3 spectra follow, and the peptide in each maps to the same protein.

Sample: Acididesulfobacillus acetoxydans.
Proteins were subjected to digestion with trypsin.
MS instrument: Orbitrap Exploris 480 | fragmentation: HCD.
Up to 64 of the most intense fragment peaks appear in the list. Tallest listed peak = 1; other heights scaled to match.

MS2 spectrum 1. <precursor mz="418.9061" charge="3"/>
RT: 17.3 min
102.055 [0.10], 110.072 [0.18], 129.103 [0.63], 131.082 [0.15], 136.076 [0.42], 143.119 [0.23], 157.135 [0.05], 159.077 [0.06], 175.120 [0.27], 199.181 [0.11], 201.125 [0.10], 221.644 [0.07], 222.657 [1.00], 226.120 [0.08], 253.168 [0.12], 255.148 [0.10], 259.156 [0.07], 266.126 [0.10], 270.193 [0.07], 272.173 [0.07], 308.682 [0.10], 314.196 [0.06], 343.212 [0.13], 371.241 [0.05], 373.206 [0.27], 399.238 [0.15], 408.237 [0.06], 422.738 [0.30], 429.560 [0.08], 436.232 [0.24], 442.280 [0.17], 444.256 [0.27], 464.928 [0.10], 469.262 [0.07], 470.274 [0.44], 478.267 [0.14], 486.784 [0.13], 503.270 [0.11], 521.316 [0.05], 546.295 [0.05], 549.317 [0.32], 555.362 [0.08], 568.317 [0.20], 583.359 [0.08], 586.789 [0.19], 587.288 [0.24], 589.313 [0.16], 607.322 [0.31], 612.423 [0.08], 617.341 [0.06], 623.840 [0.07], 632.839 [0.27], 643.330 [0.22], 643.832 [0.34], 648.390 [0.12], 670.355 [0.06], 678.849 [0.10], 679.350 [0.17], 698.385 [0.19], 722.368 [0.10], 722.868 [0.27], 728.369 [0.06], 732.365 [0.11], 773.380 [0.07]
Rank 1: HQGLLVYTAPR (prob. 99%)
Assigned peaks: 136.076 [immonium Y] | 549.317 [b5] | 607.322 [y5] | 444.256 [y4] | 175.120 [y1] | 436.232 [b4] | 110.072 [immonium H] | 589.313 [y5-H2O] | 486.784 [y9-NH3²⁺] | 343.212 [y3] | 648.390 [b6] | 255.148 [y2-NH3] | 266.126 [b2] | 272.173 [y2] | 408.237 [a4]

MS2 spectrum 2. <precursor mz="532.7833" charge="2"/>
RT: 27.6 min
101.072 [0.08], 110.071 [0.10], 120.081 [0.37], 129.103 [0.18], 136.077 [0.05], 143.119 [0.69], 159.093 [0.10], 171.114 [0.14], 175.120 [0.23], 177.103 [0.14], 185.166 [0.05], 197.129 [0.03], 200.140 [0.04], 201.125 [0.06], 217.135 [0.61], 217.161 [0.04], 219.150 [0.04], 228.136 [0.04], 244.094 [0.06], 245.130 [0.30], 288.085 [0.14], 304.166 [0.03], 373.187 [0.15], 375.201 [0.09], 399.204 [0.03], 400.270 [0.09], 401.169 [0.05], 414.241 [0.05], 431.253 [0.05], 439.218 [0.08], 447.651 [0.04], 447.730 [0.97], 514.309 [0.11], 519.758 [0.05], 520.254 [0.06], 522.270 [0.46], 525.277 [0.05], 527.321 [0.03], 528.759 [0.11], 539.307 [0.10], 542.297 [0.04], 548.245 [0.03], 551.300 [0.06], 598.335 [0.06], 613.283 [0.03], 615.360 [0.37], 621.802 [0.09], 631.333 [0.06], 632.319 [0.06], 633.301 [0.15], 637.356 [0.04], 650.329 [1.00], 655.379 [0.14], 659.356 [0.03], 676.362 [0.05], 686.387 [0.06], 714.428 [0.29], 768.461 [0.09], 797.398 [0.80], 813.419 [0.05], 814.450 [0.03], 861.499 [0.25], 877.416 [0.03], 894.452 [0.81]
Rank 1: GIPFQFAER (prob. 99%)
Assigned peaks: 650.329 [y5] | 447.730 [y7²⁺] | 894.452 [y7] | 797.398 [y6] | 143.119 [a2] | 217.135 [int. PF-CO] | 522.270 [y4] | 120.081 [immonium F] | 245.130 [int. PF] | 175.120 [y1] | 633.301 [y5-NH3] | 373.187 [int. PFQ] | 171.114 [b2] | 375.201 [y3] | 439.218 [y7-NH3²⁺] | 101.072 [immonium Q] | 632.319 [y5-H2O] | 399.204 [y6²⁺] | 304.166 [y2]
Likely also present: LGDKIQLVGDDLFVTNPKR (4+), giving 400.270 [y3] | 514.309 [y4] | 527.321 [b5] | 615.360 [y5] | 655.379 [b6] | 714.428 [y6] | 768.461 [b7] | 861.499 [y7]

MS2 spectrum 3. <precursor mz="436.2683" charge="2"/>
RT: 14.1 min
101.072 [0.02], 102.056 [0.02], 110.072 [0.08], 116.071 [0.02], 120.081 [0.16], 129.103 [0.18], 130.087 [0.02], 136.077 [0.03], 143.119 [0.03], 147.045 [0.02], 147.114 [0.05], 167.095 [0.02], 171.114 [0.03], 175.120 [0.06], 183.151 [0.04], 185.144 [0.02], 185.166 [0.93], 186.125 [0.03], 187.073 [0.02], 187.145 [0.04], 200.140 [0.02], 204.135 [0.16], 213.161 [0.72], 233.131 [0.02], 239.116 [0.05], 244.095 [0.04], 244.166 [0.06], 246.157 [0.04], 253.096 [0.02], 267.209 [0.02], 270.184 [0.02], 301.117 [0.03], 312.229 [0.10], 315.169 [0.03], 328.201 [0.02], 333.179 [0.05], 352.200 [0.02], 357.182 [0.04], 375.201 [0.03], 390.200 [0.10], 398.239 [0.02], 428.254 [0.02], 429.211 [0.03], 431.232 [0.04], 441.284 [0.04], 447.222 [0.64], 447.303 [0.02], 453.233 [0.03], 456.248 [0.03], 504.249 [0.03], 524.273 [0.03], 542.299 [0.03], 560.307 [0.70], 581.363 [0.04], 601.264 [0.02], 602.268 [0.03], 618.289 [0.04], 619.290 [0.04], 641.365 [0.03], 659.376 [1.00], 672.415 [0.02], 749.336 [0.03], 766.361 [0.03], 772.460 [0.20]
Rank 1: VLVIGGEGK (prob. 99%)
Assigned peaks: 659.376 [y7] | 185.166 [a2] | 213.161 [b2] | 560.307 [y6] | 447.222 [y5] | 772.460 [y8] | 129.103 [y1-H2O] | 204.135 [y2] | 312.229 [b3] | 390.200 [y4] | 147.114 [y1] | 333.179 [y3] | 244.095 [int. GGE] | 357.182 [int. IGGE] | 429.211 [y5-H2O] | 301.117 [int. GGEG] | 186.125 [y2-H2O] | 171.114 [int. IG] | 641.365 [y7-H2O] | 315.169 [y3-H2O] | 542.299 [y6-H2O] | 143.119 [int. IG-CO] | 270.184 [int. VIG] | 187.073 [int. GE] | 102.056 [immonium E] | 130.087 [y1-NH3]
Likely also present: AKQIVFNEEAR (3+), giving 175.120 [y1] | 200.140 [b2] | 246.157 [y2] | 328.201 [b3] | 375.201 [y3] | 441.284 [b4] | 618.289 [y5]

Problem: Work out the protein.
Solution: 23S rRNA (Guanosine-2'-O-)-methyltransferase RlmB (DEACI_0724, A0A8S0Y1X7).

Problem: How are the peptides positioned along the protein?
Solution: GIPFQFAER (47-55), HQGLLVYTAPR (67-77), VLVIGGEGK (192-200).

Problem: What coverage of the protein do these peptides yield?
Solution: Of the 246 residues in the protein, the peptides cover 29, or 12%.